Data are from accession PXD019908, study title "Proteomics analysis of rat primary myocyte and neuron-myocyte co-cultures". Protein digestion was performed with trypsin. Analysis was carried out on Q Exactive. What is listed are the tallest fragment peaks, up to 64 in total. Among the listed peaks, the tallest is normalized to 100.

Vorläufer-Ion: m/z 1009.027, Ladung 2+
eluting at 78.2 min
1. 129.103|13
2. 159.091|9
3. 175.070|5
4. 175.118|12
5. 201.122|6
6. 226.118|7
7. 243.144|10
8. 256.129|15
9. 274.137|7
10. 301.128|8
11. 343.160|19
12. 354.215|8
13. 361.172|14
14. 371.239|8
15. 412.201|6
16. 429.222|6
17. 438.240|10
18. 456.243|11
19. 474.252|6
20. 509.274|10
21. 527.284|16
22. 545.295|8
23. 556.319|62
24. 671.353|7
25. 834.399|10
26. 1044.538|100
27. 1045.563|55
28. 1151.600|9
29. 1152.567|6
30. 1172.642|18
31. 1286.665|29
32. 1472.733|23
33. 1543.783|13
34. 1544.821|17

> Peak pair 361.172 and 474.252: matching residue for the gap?
The peaks are 113.080 apart, matching leucine or isoleucine (L/I) with residue mass 113.084.

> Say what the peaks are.
y1 (175.12), y3 (371.24), y6 (556.32), y7 (671.35), y8 (834.40), y10 (1044.54), y11 (1172.64), y12 (1286.67), y13 (1472.73), y14 (1543.78), b2 (175.07), b3 (274.14), b4 (361.17), b5 (474.25), b6 (545.30), y3-NH3 (354.22), b3-H2O (256.13), b4-H2O (343.16), b5-H2O (456.24), b6-H2O (527.28), int. SL (201.12), int. GAP (226.12), int. NK (243.14), int. WN (301.13), int. WNK (429.22), W immonium (159.09)

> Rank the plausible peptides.
SSVSLAWNKPIYDGGAPVR - confident